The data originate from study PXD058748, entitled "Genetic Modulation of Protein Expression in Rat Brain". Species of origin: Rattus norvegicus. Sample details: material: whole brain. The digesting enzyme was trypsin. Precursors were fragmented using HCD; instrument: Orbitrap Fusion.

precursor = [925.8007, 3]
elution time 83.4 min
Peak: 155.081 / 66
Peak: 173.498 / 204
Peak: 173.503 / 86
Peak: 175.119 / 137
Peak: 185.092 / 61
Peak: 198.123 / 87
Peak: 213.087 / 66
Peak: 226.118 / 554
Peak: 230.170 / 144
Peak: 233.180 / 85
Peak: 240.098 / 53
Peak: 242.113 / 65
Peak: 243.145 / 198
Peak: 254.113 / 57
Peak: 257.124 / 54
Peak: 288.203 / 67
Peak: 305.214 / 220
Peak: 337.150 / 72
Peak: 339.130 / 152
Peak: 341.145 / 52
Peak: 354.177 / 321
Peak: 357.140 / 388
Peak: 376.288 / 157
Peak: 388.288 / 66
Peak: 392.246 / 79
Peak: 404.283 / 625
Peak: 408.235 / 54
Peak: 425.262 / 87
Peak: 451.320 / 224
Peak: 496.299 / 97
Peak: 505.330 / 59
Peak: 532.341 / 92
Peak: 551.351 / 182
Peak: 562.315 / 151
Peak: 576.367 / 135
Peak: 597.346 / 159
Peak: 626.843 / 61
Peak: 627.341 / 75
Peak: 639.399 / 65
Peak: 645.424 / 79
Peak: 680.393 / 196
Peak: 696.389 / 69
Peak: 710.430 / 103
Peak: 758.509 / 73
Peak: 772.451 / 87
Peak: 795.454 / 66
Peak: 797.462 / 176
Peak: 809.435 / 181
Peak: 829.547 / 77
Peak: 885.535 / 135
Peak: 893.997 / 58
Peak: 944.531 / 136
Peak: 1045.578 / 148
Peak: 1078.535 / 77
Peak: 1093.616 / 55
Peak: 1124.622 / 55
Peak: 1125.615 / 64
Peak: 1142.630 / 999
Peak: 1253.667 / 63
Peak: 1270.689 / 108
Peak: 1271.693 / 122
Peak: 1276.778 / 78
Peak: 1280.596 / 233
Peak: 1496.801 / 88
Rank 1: (+304.21)-VFEEDPGSDPQQPTFSLTAHLR, probability 99%
Formula: C117[13C]7H188N30[15N]2O40; Error: -1.2 ppm; Matched intensity: 69%; Bond coverage: 17 of 21; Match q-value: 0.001; From protein: Probable cytosolic iron-sulfur protein assembly protein CIAO1 (Ciao1, Q5M7T1); Residues: 278-299; Organism: Rattus norvegicus; Measured neutral mass: 2774.380 Da; Order not fixed by the main ion series: D5-G7, S8-D9, P10-Q11
Identified fragments:
1142.63  y10
404.28  b1
226.12  internal-PQ
357.14  internal-DPGS
354.18  internal-PQQ
1280.60  b9
305.21  cleaved tag
680.39  b3
551.35  b2
809.44  b4
797.46  y7
597.35  y5
376.29  a1
1045.58  y9
175.12  y1
944.53  y8
1271.69  y11 13C
1270.69  y11
710.43  y6
496.30  y4
198.12  internal-PQ-CO
425.26  y3
1078.54  b7
627.34  y11-NH3 2+
288.20  y2
213.09  internal-DP
155.08  internal-PG
242.11  internal-PGS
1125.62  y10-NH3
1253.67  y11-NH3
626.84  y11-H2O 2+
185.09  internal-DP-CO
1124.62  y10-H2O
257.12  internal-QQ
408.24  y3-NH3
341.15  internal-DPQ